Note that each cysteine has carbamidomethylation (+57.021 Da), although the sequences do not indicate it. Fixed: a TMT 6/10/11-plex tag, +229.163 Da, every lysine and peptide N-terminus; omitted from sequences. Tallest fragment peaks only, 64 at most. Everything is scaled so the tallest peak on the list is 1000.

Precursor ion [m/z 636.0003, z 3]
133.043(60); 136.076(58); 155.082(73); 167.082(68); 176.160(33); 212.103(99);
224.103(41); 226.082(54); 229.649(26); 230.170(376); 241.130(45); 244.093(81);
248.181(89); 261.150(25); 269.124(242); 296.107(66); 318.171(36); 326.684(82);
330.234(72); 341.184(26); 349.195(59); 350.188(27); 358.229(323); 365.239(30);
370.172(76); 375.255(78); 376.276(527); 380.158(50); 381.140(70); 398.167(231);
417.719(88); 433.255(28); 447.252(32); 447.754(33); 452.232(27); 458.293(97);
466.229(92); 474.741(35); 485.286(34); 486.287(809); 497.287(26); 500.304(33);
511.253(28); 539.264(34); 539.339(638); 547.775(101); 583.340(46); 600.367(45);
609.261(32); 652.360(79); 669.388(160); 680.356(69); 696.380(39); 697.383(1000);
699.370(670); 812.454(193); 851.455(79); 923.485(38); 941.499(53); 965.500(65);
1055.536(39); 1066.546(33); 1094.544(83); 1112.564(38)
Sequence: QQPNPGNELCYK (prob. 99%)
Elemental formula: C77[13C]8H134N20[15N]2O25S
Explained intensity: 81%
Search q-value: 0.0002
Protein: Tubulin--tyrosine ligase-like protein 12 (TTLL12, Q14166)
Position in protein: 89-100
Organism: Homo sapiens
Measured neutral mass: 1904.979 Da
Order not shown by the fragments: none
Fragment assignments: 697.38: b4 | 486.29: b2 | 699.37: y3 | 539.34: y2 | 376.28: y1 | 230.17: tag ion | 358.23: b1 | 269.12: internal NPG | 398.17: internal PGNE | 812.45: y4 | 669.39: a4 | 547.78: y7-18^2 | 212.10: internal PN | 458.29: a2 | 1094.54: b8 | 244.09: internal NE | 851.46: b6 | 155.08: internal PG | 330.23: a1 | 680.36: b4-17 | 965.50: b7 | 133.04: C(cam) immonium | 136.08: Y immonium | 226.08: internal NE-18 | 941.50: y5 | 583.34: b3 | 1055.54: y6 | 923.49: y5-18 | 1112.56: y7 | 1066.55: a8 | 609.26: internal PNPGNE | 511.25: internal PGNEL | 350.19: y3^2

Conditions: Sample species: Homo sapiens. The sample: material: lung tissue; clinical group: never-smoker lung adenocarcinoma without EGFR or ALK alteration; extract: tryptic peptides, high-pH reversed-phase fraction, global proteome; fraction: 10. Digestion: trypsin. Spectra were acquired by HCD fragmentation; the instrument was Q Exactive.